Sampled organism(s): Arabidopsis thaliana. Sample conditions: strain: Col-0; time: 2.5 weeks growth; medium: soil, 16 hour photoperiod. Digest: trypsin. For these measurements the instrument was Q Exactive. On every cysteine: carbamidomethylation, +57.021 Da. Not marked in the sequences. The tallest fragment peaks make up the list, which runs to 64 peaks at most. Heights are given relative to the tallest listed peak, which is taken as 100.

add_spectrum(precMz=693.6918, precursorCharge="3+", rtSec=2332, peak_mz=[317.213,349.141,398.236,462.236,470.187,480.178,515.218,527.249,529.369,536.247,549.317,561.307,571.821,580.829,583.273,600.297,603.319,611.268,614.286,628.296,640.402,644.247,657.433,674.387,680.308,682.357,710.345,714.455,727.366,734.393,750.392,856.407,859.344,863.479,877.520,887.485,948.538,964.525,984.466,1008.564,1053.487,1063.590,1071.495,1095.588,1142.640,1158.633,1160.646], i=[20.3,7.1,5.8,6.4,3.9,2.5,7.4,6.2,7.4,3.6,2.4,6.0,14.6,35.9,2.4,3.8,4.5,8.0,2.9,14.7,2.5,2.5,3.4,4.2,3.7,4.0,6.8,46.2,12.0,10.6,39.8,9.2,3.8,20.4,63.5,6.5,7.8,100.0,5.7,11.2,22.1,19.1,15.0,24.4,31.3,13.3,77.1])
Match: VIGDNEVEQSMYGQLVLGK - 90%
Theoretical neutral mass: 2078.0354 Da | Error: +8.7 ppm | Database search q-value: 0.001 | Neutral mass: 2078.054 Da
Marked peaks: internal YGQL at 462.24, y5+ at 529.37, a6+ at 600.30, y11-H2O++ at 603.32, b6-NH3+ at 611.27, b6+ at 628.30, y6-NH3+ at 640.40, y6+ at 657.43, b7-NH3+ at 710.35, y7+ at 714.46, b7+ at 727.37, b8+ at 856.41, y8+ at 877.52, b9+ at 984.47, y9+ at 1008.56, b10-H2O+ at 1053.49, b10+ at 1071.50, y10+ at 1095.59